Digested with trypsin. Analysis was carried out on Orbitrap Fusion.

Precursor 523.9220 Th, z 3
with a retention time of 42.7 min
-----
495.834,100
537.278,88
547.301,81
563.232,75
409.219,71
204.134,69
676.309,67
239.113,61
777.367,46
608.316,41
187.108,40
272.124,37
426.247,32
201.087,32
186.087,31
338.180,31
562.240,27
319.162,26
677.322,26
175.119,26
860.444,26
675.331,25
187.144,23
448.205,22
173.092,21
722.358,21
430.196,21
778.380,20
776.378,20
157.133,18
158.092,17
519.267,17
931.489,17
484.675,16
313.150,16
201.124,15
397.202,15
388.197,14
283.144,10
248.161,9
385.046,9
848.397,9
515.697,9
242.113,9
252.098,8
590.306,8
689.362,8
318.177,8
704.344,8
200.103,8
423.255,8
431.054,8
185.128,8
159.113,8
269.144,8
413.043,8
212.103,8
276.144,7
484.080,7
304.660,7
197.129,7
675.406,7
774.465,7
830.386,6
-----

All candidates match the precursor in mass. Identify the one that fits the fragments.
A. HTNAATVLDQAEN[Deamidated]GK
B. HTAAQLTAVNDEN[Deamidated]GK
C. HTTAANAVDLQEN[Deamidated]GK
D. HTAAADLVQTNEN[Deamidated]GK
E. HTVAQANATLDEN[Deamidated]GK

E - HTVAQANATLDEN[Deamidated]GK. Match counts for b and y ions: 4 for A, 5 for B, 4 for C, 5 for D and 16 for E.

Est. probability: 99%
Matched peaks: int. AN-CO = 158.092; int. AT = 173.092; int. AN = 186.087; y(2)-NH3 = 187.108; int. AQ = 200.103; int. TV = 201.124; y(2) = 204.134; b(2) = 239.113; b(5)(2+) = 269.144; b(6)(2+) = 304.660; y(3) = 319.162; b(3) = 338.180; b(8)-H2O(2+) = 388.197; b(8)(2+) = 397.202; b(4) = 409.219; y(4)-H2O = 430.196; y(4) = 448.205; b(5)-H2O = 519.267; b(5) = 537.278; y(5) = 563.232; b(6)-H2O = 590.306; b(6) = 608.316; y(6) = 676.309; b(7)-H2O = 704.344; b(7) = 722.358; y(7) = 777.367; y(8)-H2O = 830.386; y(8) = 848.397